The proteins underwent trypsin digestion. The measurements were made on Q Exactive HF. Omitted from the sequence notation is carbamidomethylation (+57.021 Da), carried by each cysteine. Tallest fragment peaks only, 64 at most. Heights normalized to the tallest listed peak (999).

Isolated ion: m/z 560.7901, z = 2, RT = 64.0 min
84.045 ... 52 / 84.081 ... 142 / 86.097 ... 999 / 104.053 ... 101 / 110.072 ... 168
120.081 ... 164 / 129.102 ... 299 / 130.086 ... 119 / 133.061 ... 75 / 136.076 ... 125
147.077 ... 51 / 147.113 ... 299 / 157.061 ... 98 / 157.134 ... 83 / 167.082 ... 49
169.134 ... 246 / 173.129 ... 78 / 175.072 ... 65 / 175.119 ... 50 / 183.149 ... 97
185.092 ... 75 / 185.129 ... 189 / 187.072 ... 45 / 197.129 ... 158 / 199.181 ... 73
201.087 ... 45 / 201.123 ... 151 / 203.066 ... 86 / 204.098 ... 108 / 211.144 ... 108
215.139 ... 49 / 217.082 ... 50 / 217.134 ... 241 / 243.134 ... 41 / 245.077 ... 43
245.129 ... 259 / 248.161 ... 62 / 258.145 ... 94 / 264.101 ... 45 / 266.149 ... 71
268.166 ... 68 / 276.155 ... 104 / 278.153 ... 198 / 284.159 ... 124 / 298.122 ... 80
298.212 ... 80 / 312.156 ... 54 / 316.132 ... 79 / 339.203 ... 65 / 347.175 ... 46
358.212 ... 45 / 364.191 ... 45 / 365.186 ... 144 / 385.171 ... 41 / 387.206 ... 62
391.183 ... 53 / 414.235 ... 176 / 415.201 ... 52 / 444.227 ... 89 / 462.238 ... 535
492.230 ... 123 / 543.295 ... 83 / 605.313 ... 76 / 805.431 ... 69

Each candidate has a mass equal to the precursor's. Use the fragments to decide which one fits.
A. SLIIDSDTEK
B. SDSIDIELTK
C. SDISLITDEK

Candidate C: SDISLITDEK. Matches among the b and y ions: 4 for A, 3 for B and 7 for C.

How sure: 0.99
Peak labels:
mz,ion
147.113,y(1)
276.155,y(2)
391.183,y(3)
492.230,y(4)
605.313,y(5)
805.431,y(7)
203.066,b(2)
129.102,y(1)-18
130.086,y(1)-17
258.145,y(2)-18
385.171,b(4)-18
175.072,a(2)
84.045,Imm-E-18
84.081,Imm-K-17
86.097,Imm-L/I